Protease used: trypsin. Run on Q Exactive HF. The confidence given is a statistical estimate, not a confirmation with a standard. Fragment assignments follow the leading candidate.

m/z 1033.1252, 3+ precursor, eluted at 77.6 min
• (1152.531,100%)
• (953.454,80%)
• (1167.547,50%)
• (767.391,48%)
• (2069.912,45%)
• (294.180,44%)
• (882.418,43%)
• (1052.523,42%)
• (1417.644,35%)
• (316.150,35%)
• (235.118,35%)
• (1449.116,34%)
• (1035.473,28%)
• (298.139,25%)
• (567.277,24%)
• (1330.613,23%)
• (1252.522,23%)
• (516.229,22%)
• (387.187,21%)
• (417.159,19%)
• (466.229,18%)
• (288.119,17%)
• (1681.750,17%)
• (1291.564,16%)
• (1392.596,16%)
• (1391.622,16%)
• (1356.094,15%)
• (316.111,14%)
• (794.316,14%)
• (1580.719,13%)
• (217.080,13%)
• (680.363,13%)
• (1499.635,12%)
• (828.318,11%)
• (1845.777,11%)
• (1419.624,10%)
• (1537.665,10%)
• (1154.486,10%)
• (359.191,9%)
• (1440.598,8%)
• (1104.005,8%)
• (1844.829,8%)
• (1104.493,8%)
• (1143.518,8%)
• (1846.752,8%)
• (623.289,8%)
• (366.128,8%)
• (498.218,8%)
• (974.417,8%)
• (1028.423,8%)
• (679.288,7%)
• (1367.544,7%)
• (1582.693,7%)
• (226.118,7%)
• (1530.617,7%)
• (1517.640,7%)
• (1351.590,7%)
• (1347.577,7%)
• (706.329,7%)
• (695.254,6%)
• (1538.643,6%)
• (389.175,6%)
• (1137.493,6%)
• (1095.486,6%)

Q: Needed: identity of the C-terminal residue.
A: Lysine, i.e. K.

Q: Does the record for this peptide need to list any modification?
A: No reportable modification.

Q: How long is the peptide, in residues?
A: The peptide has 27 residues.

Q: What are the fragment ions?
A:
ion	m/z
y(2)	294.18
y(4)	466.23
y(5)	567.28
y(6)	680.36
y(7)	767.39
y(8)	882.42
y(9)	953.45
y(10)	1052.52
y(11)	1167.55
y(12)	1330.61
y(13)	1417.64
y(14)	1580.72
y(15)	1681.75
y(16)	1844.83
y(18)	2069.91
y(18) 2+	1035.47
y(19) 2+	1104.01
y(20) 2+	1152.53
y(22) 2+	1291.56
y(23) 2+	1356.09
y(24) 2+	1391.62
y(25) 2+	1449.12
y(26) 2+	1499.64
b(3)	316.15
b(4)	387.19
b(5)	516.23
b(6)	679.29
b(7)	794.32
b(9)	1028.42
b(13)	1517.64
y(19)-NH3 2+	1095.49
y(20)-H2O 2+	1143.52
y(23)-NH3 2+	1347.58
y(25)-NH3 2+	1440.60
b(3)-H2O	298.14
b(5)-H2O	498.22
a(4)	359.19
TD internal	217.08
PQ internal	226.12
PH internal	235.12
TDA internal	288.12
DAE internal	316.11
SYD internal	366.13
TDAE internal	417.16
PHPQY internal	623.29

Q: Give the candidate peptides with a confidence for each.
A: VTDAEYDPHPQYTYSYDVADSLTGDFK (high)

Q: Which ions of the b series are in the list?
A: b3, b4, b5, b6, b7, b9 and b13.